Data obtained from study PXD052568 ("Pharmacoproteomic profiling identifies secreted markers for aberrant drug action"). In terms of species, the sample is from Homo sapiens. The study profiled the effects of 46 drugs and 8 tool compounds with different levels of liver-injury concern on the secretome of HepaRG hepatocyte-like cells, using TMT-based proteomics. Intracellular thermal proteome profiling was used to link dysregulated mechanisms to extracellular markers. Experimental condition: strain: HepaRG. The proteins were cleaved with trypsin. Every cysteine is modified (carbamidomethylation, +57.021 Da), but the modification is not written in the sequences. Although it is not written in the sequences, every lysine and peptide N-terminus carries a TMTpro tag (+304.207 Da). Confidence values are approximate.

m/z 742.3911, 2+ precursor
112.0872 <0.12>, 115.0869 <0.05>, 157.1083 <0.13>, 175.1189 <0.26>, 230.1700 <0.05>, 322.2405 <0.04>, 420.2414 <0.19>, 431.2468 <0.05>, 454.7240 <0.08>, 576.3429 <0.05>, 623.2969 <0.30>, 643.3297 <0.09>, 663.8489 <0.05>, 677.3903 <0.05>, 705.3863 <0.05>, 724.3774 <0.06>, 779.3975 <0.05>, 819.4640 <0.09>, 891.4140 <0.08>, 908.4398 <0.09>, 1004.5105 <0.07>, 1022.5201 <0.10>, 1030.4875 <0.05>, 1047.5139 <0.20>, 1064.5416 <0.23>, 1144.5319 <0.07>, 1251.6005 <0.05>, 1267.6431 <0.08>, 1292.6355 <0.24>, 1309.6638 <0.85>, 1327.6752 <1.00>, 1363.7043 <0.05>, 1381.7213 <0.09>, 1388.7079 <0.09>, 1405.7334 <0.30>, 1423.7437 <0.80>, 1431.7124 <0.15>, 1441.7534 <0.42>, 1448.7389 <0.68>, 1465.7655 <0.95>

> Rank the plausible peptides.
* DRERPMYGR (99%)

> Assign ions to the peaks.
[(175.1189, "y1"), (623.2969, "y5"), (779.3975, "y6"), (908.4398, "y7"), (454.7240, "y7++"), (1064.5416, "y8"), (420.2414, "b1"), (576.3429, "b2"), (705.3863, "b3"), (431.2468, "b4++"), (1309.6638, "b8"), (157.1083, "y1-H2O"), (891.4140, "y7-NH3"), (1047.5139, "y8-NH3"), (1292.6355, "b8-NH3"), (677.3903, "a3"), (112.0872, "immonium R-NH3")]